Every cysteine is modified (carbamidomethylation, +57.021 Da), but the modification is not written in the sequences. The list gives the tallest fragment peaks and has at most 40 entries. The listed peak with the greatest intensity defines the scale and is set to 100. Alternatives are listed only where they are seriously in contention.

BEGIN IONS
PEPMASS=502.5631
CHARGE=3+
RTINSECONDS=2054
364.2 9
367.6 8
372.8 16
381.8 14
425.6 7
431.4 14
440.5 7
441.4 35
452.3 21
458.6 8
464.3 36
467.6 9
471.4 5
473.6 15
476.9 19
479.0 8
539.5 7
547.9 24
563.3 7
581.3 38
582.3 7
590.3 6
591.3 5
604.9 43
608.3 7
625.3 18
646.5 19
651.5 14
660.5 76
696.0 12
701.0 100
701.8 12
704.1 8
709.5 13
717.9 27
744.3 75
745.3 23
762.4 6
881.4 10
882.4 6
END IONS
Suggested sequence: DVT[Dehydrated]NNVHYENYR
Confidence: high
Modifications: dehydration on T3 | Elemental formula: C65H92N20O22 | Calculated mass: 1504.6695 Da | Explained intensity: 55% | Order not shown by the fragments: N5-V6, N10-R12
Peak assignments:
y3 452.3
y4 581.3
y5 744.3
y6 881.4
y6++ 441.4
y8++ 547.9
y9++ 604.9
y10++ 646.5
y10+++ 431.4
y11++ 696.0
y11+++ 464.3
b6 625.3
b7 762.4
b7++ 381.8
y4-H2O 563.3
b6-NH3 608.3
y5++ or b7-H2O++ 372.8
y4 iso1 582.3
y5 iso1 745.3
y6 iso1 882.4

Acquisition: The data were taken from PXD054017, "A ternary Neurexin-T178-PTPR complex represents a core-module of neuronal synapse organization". Organisms in this study: Mus musculus and Rattus norvegicus. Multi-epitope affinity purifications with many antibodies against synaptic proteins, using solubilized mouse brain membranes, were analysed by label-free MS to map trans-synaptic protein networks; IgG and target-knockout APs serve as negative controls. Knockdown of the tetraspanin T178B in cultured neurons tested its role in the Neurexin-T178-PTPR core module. The sample: material: brain membrane fraction; treatment: affinity purification with anti-TAFA2; method: Orbitrap Elite, CID top10. The digesting enzyme was trypsin. Fragmented using CID. Expect fragment mass errors of up to 0.5 m/z.